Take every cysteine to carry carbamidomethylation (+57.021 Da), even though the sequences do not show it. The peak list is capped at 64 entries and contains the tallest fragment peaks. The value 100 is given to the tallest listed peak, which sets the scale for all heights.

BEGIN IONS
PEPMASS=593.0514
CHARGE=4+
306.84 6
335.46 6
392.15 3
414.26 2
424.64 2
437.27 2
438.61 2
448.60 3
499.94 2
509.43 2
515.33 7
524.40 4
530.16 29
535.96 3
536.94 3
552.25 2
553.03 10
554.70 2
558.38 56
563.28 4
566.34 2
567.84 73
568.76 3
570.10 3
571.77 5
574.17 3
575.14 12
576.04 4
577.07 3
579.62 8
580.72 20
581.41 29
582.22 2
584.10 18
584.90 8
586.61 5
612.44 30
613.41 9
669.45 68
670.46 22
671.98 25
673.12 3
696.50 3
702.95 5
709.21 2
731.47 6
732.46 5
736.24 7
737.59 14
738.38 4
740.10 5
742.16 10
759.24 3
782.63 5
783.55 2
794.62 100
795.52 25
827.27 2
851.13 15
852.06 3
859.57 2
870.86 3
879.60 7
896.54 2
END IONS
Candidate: KRPSGSSSSDNAPAMNIGPPTAVK, very likely
Modifications: none
Mass error: -1.7 ppm
Explained intensity: 53%
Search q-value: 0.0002
Neutral mass: 2368.176 Da
Order not fixed by the main ion series: K1-A14, P20-K24
Ion assignments: 515.33 is y5; 612.44 is y6; 669.45 is y7; 782.63 is y8; 896.54 is y9; 671.98 is b14²⁺; 737.59 is b15²⁺; 794.62 is b16²⁺; 530.16 is b16³⁺; 851.13 is b17²⁺; 567.84 is b17³⁺; 670.46 is y7+i; 783.55 is y8+i

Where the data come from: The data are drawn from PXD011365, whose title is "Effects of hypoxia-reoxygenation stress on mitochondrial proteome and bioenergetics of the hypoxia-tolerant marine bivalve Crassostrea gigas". The sample comes from Magallana gigas. Sample details: material: gill mitochondria; extract: phosphoprotein-enriched mitochondrial proteins. Proteins were subjected to digestion with trypsin. Low-resolution MS/MS; allow 0.5 m/z on fragment masses.